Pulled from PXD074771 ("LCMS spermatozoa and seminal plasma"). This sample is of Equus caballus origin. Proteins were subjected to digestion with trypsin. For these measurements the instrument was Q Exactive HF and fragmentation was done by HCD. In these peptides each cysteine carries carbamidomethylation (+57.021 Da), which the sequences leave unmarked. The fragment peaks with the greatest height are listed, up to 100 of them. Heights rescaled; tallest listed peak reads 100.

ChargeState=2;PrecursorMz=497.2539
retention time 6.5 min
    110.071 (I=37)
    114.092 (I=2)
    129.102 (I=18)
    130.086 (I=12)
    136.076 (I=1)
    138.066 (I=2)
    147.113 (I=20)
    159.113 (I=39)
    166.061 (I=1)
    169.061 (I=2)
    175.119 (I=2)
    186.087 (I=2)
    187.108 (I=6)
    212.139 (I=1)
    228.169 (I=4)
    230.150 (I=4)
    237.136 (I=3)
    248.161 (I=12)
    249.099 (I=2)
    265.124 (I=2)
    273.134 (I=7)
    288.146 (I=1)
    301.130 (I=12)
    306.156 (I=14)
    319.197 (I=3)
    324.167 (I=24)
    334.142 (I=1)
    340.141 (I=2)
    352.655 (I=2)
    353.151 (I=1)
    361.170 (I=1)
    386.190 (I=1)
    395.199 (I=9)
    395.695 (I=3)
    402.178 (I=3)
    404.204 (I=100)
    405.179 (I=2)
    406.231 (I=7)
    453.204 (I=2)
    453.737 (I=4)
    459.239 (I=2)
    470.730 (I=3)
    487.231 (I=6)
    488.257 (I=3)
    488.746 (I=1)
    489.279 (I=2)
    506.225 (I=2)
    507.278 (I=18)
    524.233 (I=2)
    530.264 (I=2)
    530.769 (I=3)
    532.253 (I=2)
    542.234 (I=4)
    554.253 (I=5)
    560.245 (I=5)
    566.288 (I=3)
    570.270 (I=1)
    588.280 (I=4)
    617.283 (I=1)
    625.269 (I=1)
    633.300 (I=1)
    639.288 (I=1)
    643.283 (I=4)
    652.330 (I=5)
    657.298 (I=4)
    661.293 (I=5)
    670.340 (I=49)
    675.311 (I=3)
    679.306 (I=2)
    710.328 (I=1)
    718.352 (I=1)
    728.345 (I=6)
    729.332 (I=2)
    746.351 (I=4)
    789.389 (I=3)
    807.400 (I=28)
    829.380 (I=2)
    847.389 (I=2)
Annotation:
147.113  y1
248.161  y2
319.197  y3
406.231  y4
507.278  y5
670.340  y6
807.400  y7
404.204  y7++
453.737  y8++
187.108  b2
324.167  b3
487.231  b4
588.280  b5
675.311  b6
746.351  b7
847.389  b8
129.102  y1-H2O
130.086  y1-NH3
230.150  y2-H2O
652.330  y6-H2O
789.389  y7-H2O
395.199  y7-H2O++
306.156  b3-H2O
570.270  b5-H2O
657.298  b6-H2O
829.380  b8-H2O
159.113  a2
718.352  a7
237.136  int. VH
273.134  int. HY-CO
301.130  int. HY
361.170  int. TSAT
402.178  int. HYT
110.071  imm(H)
136.076  imm(Y)
Best hit: SVHYTSATK
Confidence: 99%
Other possibilities: none
PTMs: none
Formula: C43H68N12O15
Precursor error: +0.5 ppm
Share of listed intensity explained: 83%
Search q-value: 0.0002
Taxon: Equus caballus
Order taken from the database: none